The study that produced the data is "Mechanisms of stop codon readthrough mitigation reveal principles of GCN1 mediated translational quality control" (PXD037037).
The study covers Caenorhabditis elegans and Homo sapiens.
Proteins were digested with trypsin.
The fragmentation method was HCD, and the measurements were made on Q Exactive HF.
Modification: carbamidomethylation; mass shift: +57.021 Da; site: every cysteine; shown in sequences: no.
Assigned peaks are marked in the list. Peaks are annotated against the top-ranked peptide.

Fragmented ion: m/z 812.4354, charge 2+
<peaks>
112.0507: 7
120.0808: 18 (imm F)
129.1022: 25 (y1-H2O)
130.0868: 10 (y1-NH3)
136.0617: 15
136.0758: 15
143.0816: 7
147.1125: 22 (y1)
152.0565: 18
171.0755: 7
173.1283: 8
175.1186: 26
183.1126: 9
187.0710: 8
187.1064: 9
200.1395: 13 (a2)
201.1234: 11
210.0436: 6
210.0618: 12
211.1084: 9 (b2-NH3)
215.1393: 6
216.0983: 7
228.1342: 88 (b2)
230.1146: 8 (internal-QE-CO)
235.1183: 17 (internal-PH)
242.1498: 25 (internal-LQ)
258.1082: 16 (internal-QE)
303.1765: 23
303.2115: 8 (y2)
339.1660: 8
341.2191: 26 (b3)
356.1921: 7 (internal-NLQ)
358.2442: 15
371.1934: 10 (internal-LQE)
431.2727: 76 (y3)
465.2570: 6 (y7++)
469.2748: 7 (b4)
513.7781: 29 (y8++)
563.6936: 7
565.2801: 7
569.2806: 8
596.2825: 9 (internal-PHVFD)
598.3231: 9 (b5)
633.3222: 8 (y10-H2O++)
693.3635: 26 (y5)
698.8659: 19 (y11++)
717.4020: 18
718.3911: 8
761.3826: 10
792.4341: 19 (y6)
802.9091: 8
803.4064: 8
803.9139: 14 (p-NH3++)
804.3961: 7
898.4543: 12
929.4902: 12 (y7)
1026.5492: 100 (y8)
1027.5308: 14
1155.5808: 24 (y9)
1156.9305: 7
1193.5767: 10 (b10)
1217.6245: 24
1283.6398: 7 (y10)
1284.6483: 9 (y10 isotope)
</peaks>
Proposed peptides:
* LNLQEPHVFDQRK - 0.99
Mods: none; Theoretical neutral mass: 1622.8529 Da; Precursor mass error: +2.1 ppm; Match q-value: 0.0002; Protein: Cytochrome b-c1 complex subunit 7 (CELE_T02H6.11, Q9N5E4); Location: 58-70; Protein's organism: Caenorhabditis elegans; Precursor neutral mass: 1622.856 Da; Stretches of unproven order: L1-N2, F9-D10